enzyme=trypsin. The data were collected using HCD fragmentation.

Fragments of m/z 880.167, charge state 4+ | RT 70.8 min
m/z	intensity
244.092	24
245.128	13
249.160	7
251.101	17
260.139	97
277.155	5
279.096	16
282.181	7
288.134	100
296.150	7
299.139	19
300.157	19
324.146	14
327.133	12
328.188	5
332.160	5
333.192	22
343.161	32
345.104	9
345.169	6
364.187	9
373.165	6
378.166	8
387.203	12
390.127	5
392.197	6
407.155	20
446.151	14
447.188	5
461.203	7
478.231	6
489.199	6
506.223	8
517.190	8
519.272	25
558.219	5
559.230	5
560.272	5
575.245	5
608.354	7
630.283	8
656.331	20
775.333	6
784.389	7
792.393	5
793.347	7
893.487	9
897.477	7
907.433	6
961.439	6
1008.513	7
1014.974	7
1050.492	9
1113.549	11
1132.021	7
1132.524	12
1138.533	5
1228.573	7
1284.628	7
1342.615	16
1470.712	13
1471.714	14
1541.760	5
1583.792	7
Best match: TWVQDYVSLYYATDNDIKNDSELQHWWK
Confidence: 99%
Calculated monoisotopic mass: 3516.6262 Da
Bonds covered: 17 of 27
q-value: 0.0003
Peak identities:
244.092	24	internal-QD
245.128	13	unknown
249.160	7	internal-LY-CO
251.101	17	internal-DY-CO
260.139	97	y3 2+
277.155	5	internal-LY
279.096	16	internal-DY
282.181	7	unknown
288.134	100	b2
296.150	7	internal-HW-CO
299.139	19	internal-YY-CO
300.157	19	unknown
324.146	14	internal-HW
327.133	12	internal-YY
328.188	5	unknown
332.160	5	unknown
333.192	22	y2
343.161	32	internal-VQD
345.104	9	internal-DND
345.169	6	internal-WW-CO
364.187	9	internal-SLY
373.165	6	internal-WW
378.166	8	internal-DYV
387.203	12	b3
390.127	5	unknown
392.197	6	unknown
407.155	20	internal-QDY
446.151	14	internal-TDND
447.188	5	unknown
461.203	7	unknown
478.231	6	unknown
489.199	6	unknown
506.223	8	internal-VQDY
517.190	8	unknown
519.272	25	y3
558.219	5	unknown
559.230	5	unknown
560.272	5	unknown
575.245	5	unknown
608.354	7	unknown
630.283	8	b5
656.331	20	y4
775.333	6	unknown
784.389	7	y5
792.393	5	unknown
793.347	7	b6
893.487	9	unknown
897.477	7	y6
907.433	6	unknown
961.439	6	b8-H2O
1008.513	7	y7-H2O
1014.974	7	y16 2+
1050.492	9	y17 2+
1113.549	11	y8
1132.021	7	y18 2+
1132.524	12	y18 2+ isotope
1138.533	5	unknown
1228.573	7	y9
1284.628	7	unknown
1342.615	16	y10
1470.712	13	y11
1471.714	14	y11 isotope
1541.760	5	unknown
1583.792	7	y12